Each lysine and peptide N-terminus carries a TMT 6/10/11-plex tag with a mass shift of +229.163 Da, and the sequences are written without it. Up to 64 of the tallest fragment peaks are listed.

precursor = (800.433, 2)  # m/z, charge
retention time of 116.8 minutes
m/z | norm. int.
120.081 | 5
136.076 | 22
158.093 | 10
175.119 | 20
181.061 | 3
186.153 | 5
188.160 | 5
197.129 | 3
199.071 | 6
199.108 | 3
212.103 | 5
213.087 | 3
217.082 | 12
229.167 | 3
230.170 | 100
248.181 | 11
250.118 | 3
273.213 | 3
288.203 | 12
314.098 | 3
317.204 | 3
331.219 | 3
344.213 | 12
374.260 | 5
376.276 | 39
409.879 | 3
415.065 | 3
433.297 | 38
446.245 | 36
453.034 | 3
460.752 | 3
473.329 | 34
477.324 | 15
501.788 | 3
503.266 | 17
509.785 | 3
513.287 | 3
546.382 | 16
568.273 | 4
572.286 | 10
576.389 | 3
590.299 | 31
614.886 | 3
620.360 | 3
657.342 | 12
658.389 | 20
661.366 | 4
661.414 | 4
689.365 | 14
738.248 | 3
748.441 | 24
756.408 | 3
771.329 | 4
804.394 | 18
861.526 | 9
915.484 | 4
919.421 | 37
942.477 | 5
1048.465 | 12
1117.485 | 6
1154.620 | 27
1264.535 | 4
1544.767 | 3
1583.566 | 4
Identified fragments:
175.12,y1
288.20,y2
658.39,y6
1154.62,y11
331.22,b1
446.25,b2
657.34,b4
756.41,b5
942.48,b7
158.09,y1-NH3
230.17,whole tag
Top candidate: TDPNVADAVAELR, 99%
Calculated monoisotopic mass: 1598.8467 Da
Precursor neutral mass: 1598.851 Da
Stretches of unproven order: P3-N4, A6-D7, A8-E11
Further peaks fit a co-eluting peptide: SGESVDDESENYLSDLGK (3+, m/z 801.39): y1 376.28, y2 433.30, b3 503.27, y3 546.38, b4 590.30, b5 689.37, y5 748.44, b6 804.39, y6 861.53, b7 919.42, b8 1048.47, b10 1264.54

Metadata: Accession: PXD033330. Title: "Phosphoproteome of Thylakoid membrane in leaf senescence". The biological source of the sample is Arabidopsis thaliana. The sample: material: leaf thylakoid membrane; extract: phosphopeptides (Fe3+-NTA IMAC enrichment); fraction: 03. Digest: trypsin. The mass spectrometer was Q Exactive.